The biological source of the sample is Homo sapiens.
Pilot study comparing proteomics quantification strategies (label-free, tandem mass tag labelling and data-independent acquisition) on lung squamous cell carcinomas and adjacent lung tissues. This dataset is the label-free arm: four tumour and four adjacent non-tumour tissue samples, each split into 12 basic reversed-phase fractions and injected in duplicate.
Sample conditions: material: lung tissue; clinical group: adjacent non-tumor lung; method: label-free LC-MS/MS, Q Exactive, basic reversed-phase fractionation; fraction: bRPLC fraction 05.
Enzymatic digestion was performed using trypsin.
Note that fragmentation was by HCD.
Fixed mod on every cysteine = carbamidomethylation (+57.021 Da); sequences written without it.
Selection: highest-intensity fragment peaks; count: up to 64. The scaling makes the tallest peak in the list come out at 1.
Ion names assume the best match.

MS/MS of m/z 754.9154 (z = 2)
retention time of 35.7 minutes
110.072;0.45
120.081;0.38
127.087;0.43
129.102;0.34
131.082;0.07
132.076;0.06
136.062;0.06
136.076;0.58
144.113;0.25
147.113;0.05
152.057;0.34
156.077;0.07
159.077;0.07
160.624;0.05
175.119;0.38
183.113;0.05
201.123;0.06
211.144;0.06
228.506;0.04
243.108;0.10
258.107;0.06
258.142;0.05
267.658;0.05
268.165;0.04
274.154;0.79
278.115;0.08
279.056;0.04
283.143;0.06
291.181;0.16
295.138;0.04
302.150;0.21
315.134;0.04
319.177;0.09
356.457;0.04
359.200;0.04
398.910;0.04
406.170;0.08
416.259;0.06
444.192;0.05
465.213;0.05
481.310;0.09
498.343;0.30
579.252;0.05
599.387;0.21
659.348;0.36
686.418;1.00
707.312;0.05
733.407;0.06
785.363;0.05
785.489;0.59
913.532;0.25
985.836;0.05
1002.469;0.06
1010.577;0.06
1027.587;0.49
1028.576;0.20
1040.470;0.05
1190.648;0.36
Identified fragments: 686.418 y(6) | 785.489 y(7) | 136.076 immonium Y | 1027.587 y(9) | 175.119 y(1) | 120.081 immonium F | 1190.648 y(10) | 659.348 b(11)-NH3++ | 498.343 y(4) | 144.113 a(1) | 913.532 y(8) | 302.150 b(2)-NH3 | 599.387 y(5) | 291.181 a(2) | 243.108 internal NQ | 481.310 y(4)-NH3 | 319.177 b(2) | 278.115 internal YN | 406.170 internal YNQ | 211.144 internal PL | 707.312 b(5)-NH3 | 579.252 b(4)-NH3 | 465.213 b(3)-NH3
Proposed sequence: (+43.01)-KFYNQVSTPLLR
Match confidence: 0.99
PTMs: carbamylation on the N-terminus
Formula: C69H109N19O19
Mass error: +1.0 ppm
Matched intensity: 60%
Bond coverage: 8 of 11
Source protein: Inter-alpha-trypsin inhibitor heavy chain H2 (ITIH2, P19823)
Position in protein: 488-499
Measured neutral mass: 1507.816 Da